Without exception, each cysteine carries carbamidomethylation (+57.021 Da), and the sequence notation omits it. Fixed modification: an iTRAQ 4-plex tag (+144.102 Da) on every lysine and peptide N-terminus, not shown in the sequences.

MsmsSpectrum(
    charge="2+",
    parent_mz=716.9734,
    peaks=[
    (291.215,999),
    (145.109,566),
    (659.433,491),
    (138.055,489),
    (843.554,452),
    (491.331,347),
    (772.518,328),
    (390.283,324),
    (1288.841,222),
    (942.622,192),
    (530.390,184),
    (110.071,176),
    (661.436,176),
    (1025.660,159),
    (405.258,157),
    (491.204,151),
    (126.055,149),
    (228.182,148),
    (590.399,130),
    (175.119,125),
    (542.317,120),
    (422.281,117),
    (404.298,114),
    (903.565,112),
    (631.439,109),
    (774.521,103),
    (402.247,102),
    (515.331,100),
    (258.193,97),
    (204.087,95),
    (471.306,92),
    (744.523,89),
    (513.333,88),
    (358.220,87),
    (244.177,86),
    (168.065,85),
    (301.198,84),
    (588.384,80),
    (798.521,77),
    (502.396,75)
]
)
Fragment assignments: 291.215: y1, 390.283: y2, 491.331: y3, 590.399: y4, 661.436: y5, 774.521: y6, 903.565: y7, 588.384: y8 2+, 258.193: b1, 530.390: b2, 659.433: b3, 772.518: b4, 843.554: b5, 422.281: b5 2+, 942.622: b6, 1025.660: b7-H2O, 513.333: b7-H2O 2+, 502.396: a2, 631.439: a3, 744.523: a4, 402.247: KE internal, 515.331: KEI internal, 145.109: intact tag
Suggested sequence: IKEIAVTVK (99%)
Modifications: only the fixed ones
Molecular formula: C58[13C]9H121N14[15N]3O16
Monoisotopic mass: 1431.9390 Da
Mass error: -4.7 ppm
Bonds covered: 8 of 8
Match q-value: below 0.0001
Precursor neutral mass: 1431.932 Da

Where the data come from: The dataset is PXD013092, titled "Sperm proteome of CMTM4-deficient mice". The sample comes from Mus musculus. Sample conditions: material: sperm; itraq mix: Cmtm4 knockout and wild type. Peptides were produced with trypsin as the protease. Mass spectrometer used: Q Exactive.